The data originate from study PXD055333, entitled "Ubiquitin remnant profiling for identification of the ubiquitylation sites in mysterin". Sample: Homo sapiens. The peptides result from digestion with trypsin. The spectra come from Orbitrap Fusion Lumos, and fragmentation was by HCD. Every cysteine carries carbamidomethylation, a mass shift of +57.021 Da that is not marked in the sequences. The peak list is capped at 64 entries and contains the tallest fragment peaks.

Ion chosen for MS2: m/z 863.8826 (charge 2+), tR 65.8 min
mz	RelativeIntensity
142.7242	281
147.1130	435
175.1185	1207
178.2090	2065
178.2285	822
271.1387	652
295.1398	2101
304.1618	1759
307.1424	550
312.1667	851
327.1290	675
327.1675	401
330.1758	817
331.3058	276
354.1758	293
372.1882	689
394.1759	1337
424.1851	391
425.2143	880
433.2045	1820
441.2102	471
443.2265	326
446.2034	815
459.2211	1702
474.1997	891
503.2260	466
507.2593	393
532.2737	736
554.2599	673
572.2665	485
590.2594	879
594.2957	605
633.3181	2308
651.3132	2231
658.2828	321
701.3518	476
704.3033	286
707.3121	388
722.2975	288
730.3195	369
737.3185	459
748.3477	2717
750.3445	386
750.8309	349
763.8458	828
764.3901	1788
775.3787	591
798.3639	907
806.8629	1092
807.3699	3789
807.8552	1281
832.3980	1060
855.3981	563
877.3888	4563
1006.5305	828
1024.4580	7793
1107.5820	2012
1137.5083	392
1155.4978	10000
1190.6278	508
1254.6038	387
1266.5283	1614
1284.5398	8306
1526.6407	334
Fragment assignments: y1 175.1185, y2 304.1618, internal SK(+114.04)-H2O 312.1667, internal SK(+114.04) 330.1758, internal K(+114.04)E-H2O 354.1758, internal K(+114.04)E 372.1882, b3-H2O 425.2143, y3 433.2045, internal SK(+114.04)E-H2O 441.2102, b3 443.2265, internal SK(+114.04)E 459.2211, internal K(+114.04)EM 503.2260, y4 532.2737, b4-H2O 554.2599, b4 572.2665, internal SK(+114.04)EM 590.2594, y5 633.3181, y6 748.3477, y11++ 763.8458, y7 877.3888, y8 1024.4580, y9 1155.4978, y10-H2O 1266.5283, y10 1284.5398
Best hit: (+42.01)-ASK(+114.04)EMFEDTVEER [confident]
Mods: acetylation on the N-terminus and a diglycine remnant of ubiquitin on K3
Chemical formula: C71H111N19O29S
Calculated monoisotopic mass: 1725.7516 Da
Share of listed intensity explained: 61%
Bond coverage: 11 of 12
Stretches of unproven order: A1-S2